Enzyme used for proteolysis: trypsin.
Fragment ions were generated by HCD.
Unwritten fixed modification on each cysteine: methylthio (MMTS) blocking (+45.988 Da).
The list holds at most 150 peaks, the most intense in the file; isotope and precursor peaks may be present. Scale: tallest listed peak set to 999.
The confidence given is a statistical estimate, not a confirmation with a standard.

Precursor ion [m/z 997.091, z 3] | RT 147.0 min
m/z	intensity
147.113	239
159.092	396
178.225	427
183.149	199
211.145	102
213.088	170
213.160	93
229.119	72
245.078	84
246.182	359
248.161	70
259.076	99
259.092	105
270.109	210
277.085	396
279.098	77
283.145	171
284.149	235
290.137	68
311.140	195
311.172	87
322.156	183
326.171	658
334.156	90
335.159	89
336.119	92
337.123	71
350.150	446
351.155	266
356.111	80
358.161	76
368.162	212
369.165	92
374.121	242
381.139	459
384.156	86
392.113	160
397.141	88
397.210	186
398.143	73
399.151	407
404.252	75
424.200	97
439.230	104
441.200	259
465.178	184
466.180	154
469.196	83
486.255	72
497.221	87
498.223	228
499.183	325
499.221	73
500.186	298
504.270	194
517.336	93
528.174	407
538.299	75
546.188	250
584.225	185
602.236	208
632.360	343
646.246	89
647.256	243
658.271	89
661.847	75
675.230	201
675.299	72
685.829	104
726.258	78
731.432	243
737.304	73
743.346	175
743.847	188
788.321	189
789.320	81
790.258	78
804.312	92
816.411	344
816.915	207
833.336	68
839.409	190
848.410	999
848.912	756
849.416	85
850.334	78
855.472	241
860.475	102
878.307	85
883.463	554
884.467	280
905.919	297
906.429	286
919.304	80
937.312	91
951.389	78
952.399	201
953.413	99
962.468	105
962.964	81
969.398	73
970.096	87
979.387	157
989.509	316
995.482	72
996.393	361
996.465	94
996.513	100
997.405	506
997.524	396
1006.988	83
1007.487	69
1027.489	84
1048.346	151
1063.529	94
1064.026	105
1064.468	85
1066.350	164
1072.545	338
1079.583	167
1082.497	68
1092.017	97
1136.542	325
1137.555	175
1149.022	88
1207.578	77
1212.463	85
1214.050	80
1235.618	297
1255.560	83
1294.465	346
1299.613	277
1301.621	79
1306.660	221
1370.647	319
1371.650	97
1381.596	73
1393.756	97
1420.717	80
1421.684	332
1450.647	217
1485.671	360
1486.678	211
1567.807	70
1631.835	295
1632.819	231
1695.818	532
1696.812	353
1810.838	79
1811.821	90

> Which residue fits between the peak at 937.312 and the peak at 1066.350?
Between the peaks lies a gap of 129.038, matching glutamate (E), for which the residue mass is 129.043.

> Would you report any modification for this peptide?
Yes. Mods: oxidation on M5 and oxidation on M17.

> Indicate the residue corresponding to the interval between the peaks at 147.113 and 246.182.
Subtraction gives 99.069, which matches the residue mass of valine (V) (99.068).

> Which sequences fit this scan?
EGTEM(ox)EDEELDPLDAYM(ox)EEVKEEVK [near certain]

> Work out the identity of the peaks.
147.113 → y1
246.182 → y2
270.109 → b3-H2O
326.171 → int LDP
356.111 → int EDE-H2O
358.161 → int ELD
374.121 → int EDE
392.113 → int M(ox)ED
397.210 → int PLDA
399.151 → b4-H2O
441.200 → int DPLD
486.255 → y4-H2O
504.270 → y4
546.188 → b5-H2O
632.360 → y5
675.230 → b6-H2O
685.829 → y11^2
731.432 → y6
743.346 → y12^2
743.847 → y12^2 13C
790.258 → b7-H2O
816.411 → y14-CH4SO^2
816.915 → y14-CH4SO^2 13C
839.409 → y14-H2O^2
848.410 → y14^2
848.912 → y14^2 13C
849.416 → y14^2 13C2
860.475 → y7
905.919 → y15^2
919.304 → b8-H2O
937.312 → b8
962.468 → y16^2
962.964 → y16^2 13C
989.509 → y8
1048.346 → b9-H2O
1066.350 → b9
1072.545 → y9-CH4SO
1082.497 → y18-H2O^2
1136.542 → y9
1137.555 → y9 13C
1149.022 → y19^2
1235.618 → y10-CH4SO
1294.465 → b11
1299.613 → y10
1306.660 → y11-CH4SO
1370.647 → y11
1371.650 → y11 13C
1421.684 → y12-CH4SO
1485.671 → y12
1486.678 → y12 13C
1695.818 → y14
1696.812 → y14 13C
1810.838 → y15

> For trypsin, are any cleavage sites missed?
Missed after K21; count 1.